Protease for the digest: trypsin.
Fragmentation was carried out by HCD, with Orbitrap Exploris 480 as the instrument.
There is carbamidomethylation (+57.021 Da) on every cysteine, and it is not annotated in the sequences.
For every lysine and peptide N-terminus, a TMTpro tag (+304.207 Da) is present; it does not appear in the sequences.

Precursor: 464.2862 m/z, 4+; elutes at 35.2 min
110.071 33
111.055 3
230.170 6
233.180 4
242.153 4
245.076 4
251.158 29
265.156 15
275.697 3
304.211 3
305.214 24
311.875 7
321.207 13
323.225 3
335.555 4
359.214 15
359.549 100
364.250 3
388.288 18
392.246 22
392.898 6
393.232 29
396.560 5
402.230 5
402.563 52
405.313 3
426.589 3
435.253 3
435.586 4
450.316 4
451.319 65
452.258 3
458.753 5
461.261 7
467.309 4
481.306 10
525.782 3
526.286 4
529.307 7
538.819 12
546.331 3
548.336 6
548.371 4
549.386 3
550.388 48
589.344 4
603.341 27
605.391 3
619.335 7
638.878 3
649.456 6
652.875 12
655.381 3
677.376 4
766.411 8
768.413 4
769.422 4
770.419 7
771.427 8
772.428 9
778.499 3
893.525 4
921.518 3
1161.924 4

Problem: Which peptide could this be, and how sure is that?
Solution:
1) SHKDEVVK, firm

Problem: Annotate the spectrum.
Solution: 110.071 imm(H), 245.076 internal DE, 265.156 b2++, 275.697 y2++, 305.214 whole tag, 321.207 b3+++, 359.549 b4+++, 364.250 a1+, 392.246 b1+, 402.563 b5+++, 435.586 b6+++, 451.319 y1+, 481.306 b3++, 529.307 b2+, 538.819 b4++, 548.336 internal KD, 550.388 y2+, 603.341 b5++, 649.456 y3+, 652.875 b6++, 677.376 internal KDE, 778.499 y4+, 893.525 y5+

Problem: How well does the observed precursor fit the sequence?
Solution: theoretical_mz=464.2871; error=-1.9 ppm.